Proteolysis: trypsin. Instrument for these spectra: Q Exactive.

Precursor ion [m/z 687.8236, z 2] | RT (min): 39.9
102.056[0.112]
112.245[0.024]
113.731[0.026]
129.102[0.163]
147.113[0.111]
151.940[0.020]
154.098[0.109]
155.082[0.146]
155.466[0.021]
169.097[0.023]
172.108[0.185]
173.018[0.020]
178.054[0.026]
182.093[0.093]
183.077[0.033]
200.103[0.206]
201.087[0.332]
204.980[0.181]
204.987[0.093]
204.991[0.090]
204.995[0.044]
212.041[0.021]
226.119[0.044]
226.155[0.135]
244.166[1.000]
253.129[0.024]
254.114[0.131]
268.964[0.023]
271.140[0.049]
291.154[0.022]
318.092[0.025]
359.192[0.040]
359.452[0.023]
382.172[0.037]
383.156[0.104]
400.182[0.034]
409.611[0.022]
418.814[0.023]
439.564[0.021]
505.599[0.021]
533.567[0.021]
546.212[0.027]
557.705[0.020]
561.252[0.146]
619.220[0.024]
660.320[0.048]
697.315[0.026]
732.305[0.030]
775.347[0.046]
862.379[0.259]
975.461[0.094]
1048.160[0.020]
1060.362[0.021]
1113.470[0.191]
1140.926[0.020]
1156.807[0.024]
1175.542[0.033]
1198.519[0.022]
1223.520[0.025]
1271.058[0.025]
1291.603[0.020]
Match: QAAELSDVSDDPK [99%]
Modified residues: none
Calculated mass: 1373.6311 Da
Precursor error: +1.2 ppm
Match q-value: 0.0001
Observed mass: 1373.633 Da
Residues whose order the peaks leave open: Q1-A2, S9-D10
Assigned peaks:
ion	m/z
y1	147.113
y2	244.166
y3	359.192
y5	561.252
y6	660.320
y7	775.347
y8	862.379
y9	975.461
y11	1175.542
b2	200.103
b3	271.140
b4	400.182
y1-H2O	129.102
y2-H2O	226.155
b2-H2O	182.093
b2-NH3	183.077
b3-H2O	253.129
b3-NH3	254.114
b4-H2O	382.172
b4-NH3	383.156
b7-H2O	697.315
b11-H2O	1113.470
a2	172.108
internal AE	201.087
internal SDD	318.092
E immonium	102.056